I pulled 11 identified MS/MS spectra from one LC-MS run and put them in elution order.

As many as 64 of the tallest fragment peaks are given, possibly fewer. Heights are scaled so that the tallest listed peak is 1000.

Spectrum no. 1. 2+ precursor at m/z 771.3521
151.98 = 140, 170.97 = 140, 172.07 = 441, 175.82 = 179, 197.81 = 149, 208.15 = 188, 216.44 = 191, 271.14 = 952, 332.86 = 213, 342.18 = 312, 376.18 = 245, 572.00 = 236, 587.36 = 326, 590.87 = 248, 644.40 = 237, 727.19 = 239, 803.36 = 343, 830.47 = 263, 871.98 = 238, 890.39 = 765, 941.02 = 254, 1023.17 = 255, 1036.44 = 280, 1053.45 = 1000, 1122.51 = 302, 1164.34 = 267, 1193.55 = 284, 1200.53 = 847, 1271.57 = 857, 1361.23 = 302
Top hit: NGVAFYSNNAQGDGK 99%
Fragment annotation: b2 at 172.07, b3 at 271.14, b4 at 342.18, y4 at 376.18, y8 at 803.36, y9 at 890.39, y10-NH3 at 1036.44, y10 at 1053.45, y11 at 1200.53, y12 at 1271.57

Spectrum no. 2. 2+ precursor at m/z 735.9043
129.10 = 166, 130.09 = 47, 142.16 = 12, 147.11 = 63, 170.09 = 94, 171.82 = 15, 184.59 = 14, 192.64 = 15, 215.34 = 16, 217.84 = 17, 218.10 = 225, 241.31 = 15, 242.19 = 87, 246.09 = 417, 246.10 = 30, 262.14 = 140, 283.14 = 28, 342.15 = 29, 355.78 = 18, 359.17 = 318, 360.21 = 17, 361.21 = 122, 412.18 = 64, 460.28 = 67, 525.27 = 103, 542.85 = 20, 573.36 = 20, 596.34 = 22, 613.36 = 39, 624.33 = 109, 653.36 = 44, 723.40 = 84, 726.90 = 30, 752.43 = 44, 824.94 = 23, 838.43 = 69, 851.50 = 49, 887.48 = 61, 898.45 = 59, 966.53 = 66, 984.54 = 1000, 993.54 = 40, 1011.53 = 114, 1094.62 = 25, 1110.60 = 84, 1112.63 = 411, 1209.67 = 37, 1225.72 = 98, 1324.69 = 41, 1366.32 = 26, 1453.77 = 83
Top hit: NMIKPGQELVVDK 99%
Fragment annotation: y1-H2O at 129.10, y1-NH3 at 130.09, y1 at 147.11, a2 at 218.10, int. IK at 242.19, b2 at 246.09, y2 at 262.14, int. PGQ at 283.14, b3-NH3 at 342.15, b3 at 359.17, y3 at 361.21, int. PGQE at 412.18, y4 at 460.28, int. PGQEL at 525.27, y5 at 573.36, y11++ at 613.36, int. PGQELV at 624.33, p-H2O++ at 726.90, y8 at 887.48, b8 at 898.45, y9-H2O at 966.53, y9 at 984.54, b9 at 1011.53, y10-H2O at 1094.62, b10 at 1110.60, y10 at 1112.63, b11 at 1209.67, y11 at 1225.72, b12 at 1324.69

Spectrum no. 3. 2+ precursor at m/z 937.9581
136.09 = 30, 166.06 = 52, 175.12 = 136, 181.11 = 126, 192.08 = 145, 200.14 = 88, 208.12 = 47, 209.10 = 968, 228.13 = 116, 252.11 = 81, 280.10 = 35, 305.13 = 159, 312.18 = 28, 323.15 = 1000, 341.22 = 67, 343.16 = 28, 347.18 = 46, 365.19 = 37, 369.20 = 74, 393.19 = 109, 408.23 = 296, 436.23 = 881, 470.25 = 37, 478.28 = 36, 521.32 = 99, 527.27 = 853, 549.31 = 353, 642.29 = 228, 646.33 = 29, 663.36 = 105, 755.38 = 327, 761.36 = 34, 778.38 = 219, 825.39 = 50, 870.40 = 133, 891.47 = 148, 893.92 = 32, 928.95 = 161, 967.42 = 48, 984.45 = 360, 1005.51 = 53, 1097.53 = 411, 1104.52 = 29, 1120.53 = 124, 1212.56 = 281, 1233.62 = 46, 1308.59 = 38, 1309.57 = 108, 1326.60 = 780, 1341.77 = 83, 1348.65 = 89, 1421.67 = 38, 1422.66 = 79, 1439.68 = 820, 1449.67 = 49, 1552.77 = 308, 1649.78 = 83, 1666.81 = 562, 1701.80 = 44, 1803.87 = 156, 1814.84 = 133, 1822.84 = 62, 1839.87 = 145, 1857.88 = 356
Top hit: AHNIINDINDIDGTGHR 99%
Fragment annotation: y1 at 175.12, a2 at 181.11, int. NI-CO at 200.14, b2 at 209.10, int. NI at 228.13, int. HN at 252.11, b3-H2O at 305.13, y2 at 312.18, b3 at 323.15, int. NII at 341.22, int. IND at 343.16, int. HNI at 365.19, y3 at 369.20, a4 at 408.23, b4 at 436.23, y4 at 470.25, int. HNII at 478.28, a5 at 521.32, y5 at 527.27, b5 at 549.31, y6 at 642.29, b6-NH3 at 646.33, b6 at 663.36, y7 at 755.38, b7-NH3 at 761.36, b7 at 778.38, y15-NH3++ at 825.39, y8 at 870.40, b8 at 891.47, y16-NH3++ at 893.92, p-H2O++ at 928.95, y9-NH3 at 967.42, y9 at 984.45, b9 at 1005.51, y10 at 1097.53, b10 at 1120.53, y11 at 1212.56, b11 at 1233.62, y12-H2O at 1308.59, y12-NH3 at 1309.57, y12 at 1326.60, b12 at 1348.65, y13-H2O at 1421.67, y13-NH3 at 1422.66, y13 at 1439.68, y14 at 1552.77, y15-NH3 at 1649.78, y15 at 1666.81, y16 at 1803.87

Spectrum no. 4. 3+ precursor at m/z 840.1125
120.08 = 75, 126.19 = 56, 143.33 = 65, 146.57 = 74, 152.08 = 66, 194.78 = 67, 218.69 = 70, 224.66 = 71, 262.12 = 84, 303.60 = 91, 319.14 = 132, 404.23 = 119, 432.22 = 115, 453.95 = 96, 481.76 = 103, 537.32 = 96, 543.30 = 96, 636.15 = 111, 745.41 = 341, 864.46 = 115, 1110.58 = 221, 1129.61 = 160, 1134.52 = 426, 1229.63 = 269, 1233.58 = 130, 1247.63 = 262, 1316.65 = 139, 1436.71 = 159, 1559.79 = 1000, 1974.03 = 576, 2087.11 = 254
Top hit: FNGIIPISQLSTHHIDSPSEVVK 90%
Fragment annotation: F immonium at 120.08, b2 at 262.12, b3 at 319.14, a4 at 404.23, b4 at 432.22, y7 at 745.41, y10 at 1110.58, y11-H2O at 1229.63, y11 at 1247.63, y18 at 1974.03, y19 at 2087.11

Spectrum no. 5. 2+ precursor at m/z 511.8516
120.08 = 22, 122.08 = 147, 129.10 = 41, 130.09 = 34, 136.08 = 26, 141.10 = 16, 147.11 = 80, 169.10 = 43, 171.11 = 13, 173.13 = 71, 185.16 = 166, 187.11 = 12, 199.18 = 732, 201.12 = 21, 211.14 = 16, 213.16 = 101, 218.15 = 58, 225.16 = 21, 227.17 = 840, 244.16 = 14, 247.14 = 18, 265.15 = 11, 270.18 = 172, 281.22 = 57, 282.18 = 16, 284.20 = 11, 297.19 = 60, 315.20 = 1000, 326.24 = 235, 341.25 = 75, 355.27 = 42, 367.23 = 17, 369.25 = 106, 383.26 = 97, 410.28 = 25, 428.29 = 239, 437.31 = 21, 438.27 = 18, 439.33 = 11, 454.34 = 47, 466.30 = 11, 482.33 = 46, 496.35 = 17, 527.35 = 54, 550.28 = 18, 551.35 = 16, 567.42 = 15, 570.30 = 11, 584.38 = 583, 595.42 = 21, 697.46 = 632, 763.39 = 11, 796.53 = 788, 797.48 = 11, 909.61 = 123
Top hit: ILVLGVLPAK 99%
Fragment annotation: y1-H2O at 129.10, y1-NH3 at 130.09, int. PA-CO at 141.10, y1 at 147.11, int. PA at 169.10, int. LG at 171.11, int. LV-CO at 185.16, a2 at 199.18, y2-NH3 at 201.12, int. LP at 211.14, int. LV at 213.16, y2 at 218.15, b2 at 227.17, int. VLG at 270.18, int. LPA at 282.18, y3-H2O at 297.19, y3 at 315.20, b3 at 326.24, int. GVLP at 367.23, int. VLGV at 369.25, int. LVLG at 383.26, y4-H2O at 410.28, y4 at 428.29, b4 at 439.33, b5 at 496.35, y5 at 527.35, a6 at 567.42, y6 at 584.38, b6 at 595.42, y7 at 697.46, y8 at 796.53, y9 at 909.61

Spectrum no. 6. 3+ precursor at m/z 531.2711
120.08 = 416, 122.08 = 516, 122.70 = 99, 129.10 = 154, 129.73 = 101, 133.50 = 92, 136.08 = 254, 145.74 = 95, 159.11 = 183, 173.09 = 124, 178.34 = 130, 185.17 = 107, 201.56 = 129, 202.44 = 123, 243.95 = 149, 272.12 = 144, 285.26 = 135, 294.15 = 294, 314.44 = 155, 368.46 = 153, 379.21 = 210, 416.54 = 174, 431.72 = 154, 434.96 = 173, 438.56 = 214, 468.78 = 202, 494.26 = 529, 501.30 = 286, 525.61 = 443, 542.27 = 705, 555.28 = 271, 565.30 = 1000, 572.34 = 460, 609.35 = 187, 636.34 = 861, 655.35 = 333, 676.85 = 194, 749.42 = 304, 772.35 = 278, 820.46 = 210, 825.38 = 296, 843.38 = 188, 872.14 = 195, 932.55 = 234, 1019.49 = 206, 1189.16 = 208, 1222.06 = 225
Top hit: GDVQGSVEALAASLM[+15.9949]K 90%
Fragment annotation: y1-H2O at 129.10, b3 at 272.12, y2 at 294.15, y4 at 494.26, y5-CH4SO at 501.30, y5 at 565.30, y6-CH4SO at 572.34, y6 at 636.34, y7 at 749.42, b8 at 772.35, y8 at 820.46, b9-H2O at 825.38, b9 at 843.38

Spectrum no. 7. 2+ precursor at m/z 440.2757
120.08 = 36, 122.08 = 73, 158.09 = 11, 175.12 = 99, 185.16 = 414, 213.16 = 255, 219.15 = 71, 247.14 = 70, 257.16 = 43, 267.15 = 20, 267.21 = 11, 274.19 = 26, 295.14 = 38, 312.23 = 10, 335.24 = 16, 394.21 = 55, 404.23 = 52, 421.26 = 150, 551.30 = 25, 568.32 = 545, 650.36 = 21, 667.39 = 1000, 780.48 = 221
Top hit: VLVFFVR 99%
Fragment annotation: F immonium at 120.08, y1-NH3 at 158.09, y1 at 175.12, a2 at 185.16, b2 at 213.16, int. VF-CO at 219.15, int. VF at 247.14, y2-NH3 at 257.16, int. FF-CO at 267.15, y2 at 274.19, int. FF at 295.14, b3 at 312.23, int. VFF at 394.21, y3-NH3 at 404.23, y3 at 421.26, y4-NH3 at 551.30, y4 at 568.32, y5-NH3 at 650.36, y5 at 667.39, y6 at 780.48

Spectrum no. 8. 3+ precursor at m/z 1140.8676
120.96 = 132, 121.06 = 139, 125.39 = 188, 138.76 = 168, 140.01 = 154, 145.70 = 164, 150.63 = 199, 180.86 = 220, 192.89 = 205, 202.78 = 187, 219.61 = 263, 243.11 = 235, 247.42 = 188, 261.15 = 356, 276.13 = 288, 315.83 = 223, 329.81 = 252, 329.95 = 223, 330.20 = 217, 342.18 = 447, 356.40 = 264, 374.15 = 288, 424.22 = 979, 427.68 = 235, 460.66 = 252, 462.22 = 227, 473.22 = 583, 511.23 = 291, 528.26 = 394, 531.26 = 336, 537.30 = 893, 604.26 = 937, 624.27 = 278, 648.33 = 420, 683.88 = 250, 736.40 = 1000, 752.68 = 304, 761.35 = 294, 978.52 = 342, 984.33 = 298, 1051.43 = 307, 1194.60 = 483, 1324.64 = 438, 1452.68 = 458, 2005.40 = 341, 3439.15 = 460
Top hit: VNQMMPATNFETVVFQMEETDEIAQIYNK 90%
Fragment annotation: int. NQ at 243.11, y2 at 261.15, int. FQ at 276.13, b3 at 342.18, int. NQM at 374.15, y3 at 424.22, b4 at 473.22, int. PATNF at 531.26, y4 at 537.30, b5 at 604.26, y5-NH3 at 648.33, y6 at 736.40, y8 at 978.52, y10 at 1194.60, y12 at 1452.68

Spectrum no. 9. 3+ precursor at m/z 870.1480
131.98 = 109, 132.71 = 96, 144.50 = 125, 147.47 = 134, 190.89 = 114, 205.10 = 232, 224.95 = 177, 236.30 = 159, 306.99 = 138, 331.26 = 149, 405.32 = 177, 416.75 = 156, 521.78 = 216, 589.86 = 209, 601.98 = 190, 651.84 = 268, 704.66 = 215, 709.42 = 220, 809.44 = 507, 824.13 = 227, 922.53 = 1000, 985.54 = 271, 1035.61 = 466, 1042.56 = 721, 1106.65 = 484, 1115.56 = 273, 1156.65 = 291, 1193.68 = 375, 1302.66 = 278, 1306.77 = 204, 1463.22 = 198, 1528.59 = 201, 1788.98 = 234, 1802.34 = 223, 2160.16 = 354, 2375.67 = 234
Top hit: GFEIKPEIAGLM[+15.9949]LSAIISDSLLFK 90%
Fragment annotation: b2 at 205.10, b10++ at 521.78, b12++ at 651.84, y7 at 809.44, y8 at 922.53, b9 at 985.54, y9 at 1035.61, b10 at 1042.56, y10 at 1106.65, y11 at 1193.68, b12 at 1302.66, y12 at 1306.77

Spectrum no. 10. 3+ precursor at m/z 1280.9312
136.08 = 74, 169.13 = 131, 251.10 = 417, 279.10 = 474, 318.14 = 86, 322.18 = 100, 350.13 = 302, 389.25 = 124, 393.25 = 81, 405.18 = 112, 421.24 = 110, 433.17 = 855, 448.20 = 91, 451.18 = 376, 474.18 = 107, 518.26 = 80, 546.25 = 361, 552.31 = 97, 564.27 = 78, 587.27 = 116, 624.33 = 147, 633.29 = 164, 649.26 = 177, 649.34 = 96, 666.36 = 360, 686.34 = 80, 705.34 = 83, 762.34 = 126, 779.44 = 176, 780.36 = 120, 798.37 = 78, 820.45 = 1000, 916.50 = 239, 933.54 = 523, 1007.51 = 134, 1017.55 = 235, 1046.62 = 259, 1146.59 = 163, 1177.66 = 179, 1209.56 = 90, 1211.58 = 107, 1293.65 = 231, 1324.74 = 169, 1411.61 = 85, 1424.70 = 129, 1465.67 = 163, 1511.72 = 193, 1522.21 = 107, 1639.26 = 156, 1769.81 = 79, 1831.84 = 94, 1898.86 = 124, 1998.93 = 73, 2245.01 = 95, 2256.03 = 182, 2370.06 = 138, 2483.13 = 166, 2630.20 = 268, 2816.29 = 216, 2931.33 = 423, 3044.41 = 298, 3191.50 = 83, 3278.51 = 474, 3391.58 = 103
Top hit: DYATISFLNWFLDEQVEEESMFETHINYLTR 98%
Fragment annotation: Y immonium at 136.08, a2 at 251.10, b2 at 279.10, b3 at 350.13, y3 at 389.25, b4-H2O at 433.17, int. NWF at 448.20, b4 at 451.18, b5-H2O at 546.25, y4 at 552.31, b5 at 564.27, b6-H2O at 633.29, y5 at 666.36, y6 at 779.44, b7-H2O at 780.36, b7 at 798.37, y7 at 916.50, y8 at 1017.55, y9 at 1146.59, b10 at 1211.58, y10 at 1293.65, y11 at 1424.70, y23++ at 1465.67, y12 at 1511.72, y24++ at 1522.21, y26++ at 1639.26, y14 at 1769.81, y15 at 1898.86, y19 at 2370.06, y20 at 2483.13, y21 at 2630.20, y22 at 2816.29

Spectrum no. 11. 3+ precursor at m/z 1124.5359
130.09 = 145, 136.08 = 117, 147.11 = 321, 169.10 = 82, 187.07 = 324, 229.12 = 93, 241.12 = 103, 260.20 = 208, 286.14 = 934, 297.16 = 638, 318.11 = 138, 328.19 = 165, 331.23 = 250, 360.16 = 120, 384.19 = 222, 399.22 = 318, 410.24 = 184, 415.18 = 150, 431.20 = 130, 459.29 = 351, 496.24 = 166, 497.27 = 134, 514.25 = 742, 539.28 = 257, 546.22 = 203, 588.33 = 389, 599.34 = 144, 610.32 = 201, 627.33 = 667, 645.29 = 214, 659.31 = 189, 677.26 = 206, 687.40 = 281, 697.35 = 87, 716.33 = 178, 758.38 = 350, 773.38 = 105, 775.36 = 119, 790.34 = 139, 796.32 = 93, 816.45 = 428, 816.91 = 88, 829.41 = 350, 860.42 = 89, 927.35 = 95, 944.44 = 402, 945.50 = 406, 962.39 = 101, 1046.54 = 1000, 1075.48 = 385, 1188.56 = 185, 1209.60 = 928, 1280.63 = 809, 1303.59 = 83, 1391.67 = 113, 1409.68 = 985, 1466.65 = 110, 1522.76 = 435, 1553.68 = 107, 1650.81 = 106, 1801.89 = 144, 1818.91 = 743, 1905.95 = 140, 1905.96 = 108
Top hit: DAVIDIMADMLDYSPAQIEAYTEEVEQAIK 99%
Fragment annotation: y1-NH3 at 130.09, Y immonium at 136.08, y1 at 147.11, int. PA at 169.10, b2 at 187.07, int. ID at 229.12, y2 at 260.20, b3 at 286.14, int. PAQ at 297.16, int. MAD at 318.11, int. VID at 328.19, y3 at 331.23, int. DIM at 360.16, int. SPAQ at 384.19, b4 at 399.22, int. PAQI at 410.24, int. DIMA at 431.20, y4 at 459.29, b5-H2O at 496.24, b5 at 514.25, int. PAQIE at 539.28, y5 at 588.33, a6 at 599.34, int. PAQIEA at 610.32, b6 at 627.33, y6 at 687.40, b7 at 758.38, y7 at 816.45, y14-H2O++ at 816.91, b8 at 829.41, b9 at 944.44, y9 at 1046.54, b10 at 1075.48, b11 at 1188.56, y10 at 1209.60, y11 at 1280.63, b12 at 1303.59, y12-H2O at 1391.67, y12 at 1409.68, b13 at 1466.65, y13 at 1522.76, b14 at 1553.68, y14 at 1650.81, y16-NH3 at 1801.89, y16 at 1818.91, y17 at 1905.95

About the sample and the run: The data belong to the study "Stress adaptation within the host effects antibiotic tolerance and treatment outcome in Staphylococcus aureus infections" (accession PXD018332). The sample was taken from Staphylococcus aureus. Proteins were subjected to digestion with trypsin. Tandem mass spectra were obtained on Q Exactive.